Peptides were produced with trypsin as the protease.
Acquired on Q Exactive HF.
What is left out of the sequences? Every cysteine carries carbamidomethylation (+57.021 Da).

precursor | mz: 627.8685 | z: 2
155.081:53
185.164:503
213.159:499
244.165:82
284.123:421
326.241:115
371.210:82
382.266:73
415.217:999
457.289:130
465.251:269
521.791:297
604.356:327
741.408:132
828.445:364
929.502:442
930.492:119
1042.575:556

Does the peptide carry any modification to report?
No modification to report.

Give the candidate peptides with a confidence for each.
- VILTSHFGRPK | 99%

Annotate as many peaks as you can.
185.164	a2
213.159	b2
244.165	y2
326.241	b3
371.210	y6 2+
457.289	y4
465.251	y8 2+
521.791	y9 2+
604.356	y5
741.408	y6
828.445	y7
929.502	y8
1042.575	y9

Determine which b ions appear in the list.
b2 and b3.

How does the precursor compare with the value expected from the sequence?
The error is -1.6 ppm relative to the theoretical m/z of 627.8695.